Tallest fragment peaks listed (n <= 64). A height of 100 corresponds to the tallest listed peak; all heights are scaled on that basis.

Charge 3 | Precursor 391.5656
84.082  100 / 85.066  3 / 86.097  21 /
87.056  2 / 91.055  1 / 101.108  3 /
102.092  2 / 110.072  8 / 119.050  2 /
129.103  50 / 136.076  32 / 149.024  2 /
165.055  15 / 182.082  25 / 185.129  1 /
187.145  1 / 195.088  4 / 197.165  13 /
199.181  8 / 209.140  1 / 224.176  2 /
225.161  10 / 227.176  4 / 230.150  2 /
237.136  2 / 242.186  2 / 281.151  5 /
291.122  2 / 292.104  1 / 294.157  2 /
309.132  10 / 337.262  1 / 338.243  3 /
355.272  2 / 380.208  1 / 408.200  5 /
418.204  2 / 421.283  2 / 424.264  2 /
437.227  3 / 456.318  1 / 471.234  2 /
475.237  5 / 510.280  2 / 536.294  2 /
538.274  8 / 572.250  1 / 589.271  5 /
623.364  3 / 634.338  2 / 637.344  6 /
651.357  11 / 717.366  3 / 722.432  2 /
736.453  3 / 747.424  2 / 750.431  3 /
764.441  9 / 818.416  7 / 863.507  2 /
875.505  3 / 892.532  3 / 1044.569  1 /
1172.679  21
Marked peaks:
182.082  y1 +Y
281.151  y2 +V
418.204  y3 +H
475.237  y4 +G
589.271  y5 +N
717.366  y6 +K
818.416  y7 +T
1044.569  y9 +LL
242.186  b2 +KL
355.272  b3 +L
456.318  b4 +T
892.532  b8
572.250  y5-NH3
224.176  b2-H2O
225.161  b2-NH3
337.262  b3-H2O
338.243  b3-NH3
875.505  b8-NH3
101.108  a1
1172.679  precursor
294.157  internal GHV
309.132  internal NGH
408.200  internal NGHV
437.227  internal KNGH
84.082  Imm-K-NH3
86.097  Imm-L/I
87.056  Imm-N
110.072  Imm-H
136.076  Imm-Y
Interpretation: KLLTKNGHVY 99%
Molecular formula: C54H89N15O14
Calculated mass: 1171.6713 Da
Precursor mass error: +3.1 ppm
Intensity explained: 62%
Bonds covered: 9 of 9
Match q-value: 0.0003
Source protein: FACT complex subunit SSRP1 (SSRP1, Q08945)
Protein positions: 63-72
Observed mass: 1171.675 Da
Stretches of unproven order: none

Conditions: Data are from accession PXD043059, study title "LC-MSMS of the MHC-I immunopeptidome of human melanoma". Organism(s): Homo sapiens. The study maps the MHC class I immunopeptidome of human melanoma to identify tumor antigens for immunotherapy. HLA class I-bound peptides were immunopurified and sequenced by LC-MS/MS, and the peptides were identified against sample-specific databases built from RNA-sequencing. The deposited runs come from several melanoma samples (cell lines or tumor tissues), each injected once or twice, with no treatment groups. Sample details: extract: MHC class I immunoprecipitated peptides. No protease was added before measurement. Recorded on orbitrap.